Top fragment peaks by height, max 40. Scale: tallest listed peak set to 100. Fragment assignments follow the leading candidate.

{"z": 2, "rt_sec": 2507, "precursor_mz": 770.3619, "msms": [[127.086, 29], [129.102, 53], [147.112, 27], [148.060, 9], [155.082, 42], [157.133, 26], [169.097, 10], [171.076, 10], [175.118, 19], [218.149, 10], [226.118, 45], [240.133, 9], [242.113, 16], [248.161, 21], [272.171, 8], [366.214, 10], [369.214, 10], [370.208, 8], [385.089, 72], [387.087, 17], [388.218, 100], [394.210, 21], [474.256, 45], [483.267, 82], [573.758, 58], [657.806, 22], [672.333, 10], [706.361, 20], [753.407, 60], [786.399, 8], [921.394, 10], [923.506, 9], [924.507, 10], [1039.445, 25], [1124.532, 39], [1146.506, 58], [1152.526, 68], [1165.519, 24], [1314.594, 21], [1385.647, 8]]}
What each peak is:
147.112: y1 +K
248.161: y2 +T
474.256: y4 +PE
921.394: y8
1146.506: y10 +PQ
573.758: y10++
1314.594: y12 +PA
657.806: y12++
1385.647: y13 +A
155.082: b2 +GP
226.118: b3 +A
394.210: b5 +PA
129.102: y1-H2O
672.333: y6-H2O
127.086: a2
366.214: a5
240.133: internal-APA
Peptide candidates: {"GPAPAPQQCSEPETK": "secure, 99%"}
Mods: none; Chemical formula: C64H102N18O24S; Calculated monoisotopic mass: 1538.7035 Da; Explained intensity: 43%; Backbone bonds with an ion: 7 of 14; Measured neutral mass: 1538.709 Da

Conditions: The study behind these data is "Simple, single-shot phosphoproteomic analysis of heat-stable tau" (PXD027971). Organisms in this study: Macaca mulatta and Rattus norvegicus. Sample conditions: material: dorsolateral prefrontal cortex; time: 19.5 years of age; age group: aged, low tau phosphorylation; extract: heat-stable fraction, total lysate (unenriched). Protease for the digest: trypsin. Acquisition instrument: Q Exactive.